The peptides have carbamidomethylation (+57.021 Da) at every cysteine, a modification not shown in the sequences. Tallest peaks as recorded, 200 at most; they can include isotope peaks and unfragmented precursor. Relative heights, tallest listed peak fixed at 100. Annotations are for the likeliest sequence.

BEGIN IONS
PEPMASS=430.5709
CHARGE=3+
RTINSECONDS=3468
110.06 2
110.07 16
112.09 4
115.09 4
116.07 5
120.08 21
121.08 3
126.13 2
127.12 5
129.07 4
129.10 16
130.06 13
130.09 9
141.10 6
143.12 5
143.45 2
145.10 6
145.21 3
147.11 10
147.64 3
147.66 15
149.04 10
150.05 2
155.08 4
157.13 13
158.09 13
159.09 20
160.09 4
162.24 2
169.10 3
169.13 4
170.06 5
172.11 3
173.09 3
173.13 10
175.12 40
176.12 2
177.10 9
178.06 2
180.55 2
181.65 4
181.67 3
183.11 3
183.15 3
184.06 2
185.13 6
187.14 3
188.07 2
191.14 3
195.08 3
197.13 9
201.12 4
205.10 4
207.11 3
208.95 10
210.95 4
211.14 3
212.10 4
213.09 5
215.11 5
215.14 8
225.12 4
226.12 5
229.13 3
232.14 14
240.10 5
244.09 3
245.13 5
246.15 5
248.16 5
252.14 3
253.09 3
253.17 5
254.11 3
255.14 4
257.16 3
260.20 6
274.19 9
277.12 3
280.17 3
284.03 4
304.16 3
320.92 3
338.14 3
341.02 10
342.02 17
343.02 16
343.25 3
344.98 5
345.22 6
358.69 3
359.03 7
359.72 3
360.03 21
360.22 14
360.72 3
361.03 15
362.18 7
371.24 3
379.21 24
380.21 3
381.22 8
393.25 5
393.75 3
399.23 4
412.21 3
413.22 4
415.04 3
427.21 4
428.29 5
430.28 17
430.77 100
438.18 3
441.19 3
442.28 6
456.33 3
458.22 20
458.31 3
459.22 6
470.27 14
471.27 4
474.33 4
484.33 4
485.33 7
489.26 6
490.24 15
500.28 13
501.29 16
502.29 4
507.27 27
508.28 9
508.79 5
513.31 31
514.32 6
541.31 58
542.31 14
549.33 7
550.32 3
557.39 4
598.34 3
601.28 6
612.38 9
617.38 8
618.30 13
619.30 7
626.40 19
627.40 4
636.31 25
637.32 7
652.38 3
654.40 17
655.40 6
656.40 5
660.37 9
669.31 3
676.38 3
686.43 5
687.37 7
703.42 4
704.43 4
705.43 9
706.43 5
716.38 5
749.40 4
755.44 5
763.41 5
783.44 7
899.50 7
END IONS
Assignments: y1 +R (175.12); y2 +G (232.14); y3 +F (379.21); y4 +Q (507.27); y5 +E (636.31); y6 +I (749.40); b3 +IRE (399.23); b4 +A (470.27); b5 +A (541.31); b6 +I (654.40); b7 +E (783.44); y1-NH3 (158.09); y2-NH3 (215.11); y3-NH3 (362.18); y4-NH3 (490.24); y5-H2O (618.30); b2-NH3 (253.17); b3-H2O (381.22); a3 (371.24); a4 (442.28); a5 (513.31); a6 (626.40); a7 (755.44); Imm-R-NH3 (112.09); Imm-F (120.08); Imm-F isotope (121.08); y1 isotope (176.12); y3 isotope (380.21); b4 isotope (471.27); a5 isotope (514.32); b5 isotope (542.31); y5-H2O isotope (619.30); a6 isotope (627.40); y5 isotope (637.32); b6 isotope (655.40)
ID: IREAAIEQFGR
Match confidence: confident
Other contenders: -
Calculated mass: 1288.6888 Da
Backbone bonds with an ion: 8 of 10
Source protein: HTH-type transcriptional regulatory protein RaaS (raaS, O86312)
Species: Mycobacterium tuberculosis
Observed mass: 1288.691 Da
Residues whose order the peaks leave open: I1-E3

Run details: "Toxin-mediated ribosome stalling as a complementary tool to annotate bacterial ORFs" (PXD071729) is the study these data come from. In terms of species, the sample is from Mycobacterium tuberculosis H37Rv. The proteins were cleaved with trypsin. Instrument of acquisition: Orbitrap Eclipse.